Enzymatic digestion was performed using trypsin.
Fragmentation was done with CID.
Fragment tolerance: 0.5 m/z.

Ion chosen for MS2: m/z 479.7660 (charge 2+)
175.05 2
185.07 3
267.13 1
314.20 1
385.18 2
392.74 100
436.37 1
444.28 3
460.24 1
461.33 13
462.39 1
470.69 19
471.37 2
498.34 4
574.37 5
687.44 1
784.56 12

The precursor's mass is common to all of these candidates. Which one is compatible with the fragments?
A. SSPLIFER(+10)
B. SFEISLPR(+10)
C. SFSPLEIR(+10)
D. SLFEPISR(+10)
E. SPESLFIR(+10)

It is A, SSPLIFER(+10).

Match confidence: confident, 99%
Fragment matches:
| m/z | ion |
|---|---|
| 392.74 | y6++ |
| 470.69 | parent-H2O++ |
| 461.33 | y3 |
| 784.56 | y6 |
| 574.37 | y4 |
| 498.34 | b5 |
| 444.28 | y3-NH3 |
| 185.07 | y1 |
| 385.18 | b4 |
| 462.39 | y3 13C |
| 314.20 | y2 |